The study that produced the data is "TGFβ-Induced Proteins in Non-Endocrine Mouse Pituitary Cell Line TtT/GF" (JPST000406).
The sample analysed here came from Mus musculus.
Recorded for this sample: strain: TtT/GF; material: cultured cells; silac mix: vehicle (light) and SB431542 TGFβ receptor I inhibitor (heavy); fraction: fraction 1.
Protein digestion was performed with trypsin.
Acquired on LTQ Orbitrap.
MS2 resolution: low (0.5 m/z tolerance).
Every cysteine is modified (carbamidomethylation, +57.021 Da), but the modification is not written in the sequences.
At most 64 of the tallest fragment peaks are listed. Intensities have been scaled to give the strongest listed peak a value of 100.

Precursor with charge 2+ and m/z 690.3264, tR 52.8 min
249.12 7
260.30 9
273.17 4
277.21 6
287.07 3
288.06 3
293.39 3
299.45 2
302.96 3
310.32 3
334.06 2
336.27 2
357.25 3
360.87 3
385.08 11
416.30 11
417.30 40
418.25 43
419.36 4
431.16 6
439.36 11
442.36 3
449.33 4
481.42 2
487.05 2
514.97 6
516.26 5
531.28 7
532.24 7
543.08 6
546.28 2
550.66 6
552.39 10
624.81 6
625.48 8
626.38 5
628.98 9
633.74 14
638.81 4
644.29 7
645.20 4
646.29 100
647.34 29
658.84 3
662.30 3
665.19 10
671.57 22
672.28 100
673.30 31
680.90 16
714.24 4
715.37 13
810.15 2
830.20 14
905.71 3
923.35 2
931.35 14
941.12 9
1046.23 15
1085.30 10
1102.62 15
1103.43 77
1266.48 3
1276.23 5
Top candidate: LYGDTDYLEER(+6) [99%]
PTMs: a heavy SILAC label on R11
Chemical formula: C54[13C]6H88N14O23
Monoisotopic mass: 1378.6348 Da
Precursor error: +2.5 ppm
Bond coverage: 7 of 10
Source protein: CTP synthase 1 (Ctps1, P70698)
Taxon: Mus musculus
Measured neutral mass: 1378.638 Da
Order not fixed by the main ion series: Y7-L8, E9-R11
Annotated peaks: 439.36 y3, 715.37 y5, 830.20 y6, 931.35 y7, 1046.23 y8, 1103.43 y9, 1266.48 y10, 633.74 y10(2+), 277.21 b2, 334.06 b3, 665.19 b6, 941.12 b8, 1085.30 y9-H2O, 431.16 b4-H2O, 532.24 b5-H2O, 810.15 b7-H2O, 923.35 b8-H2O, 249.12 a2, 552.39 y4 or y9(2+)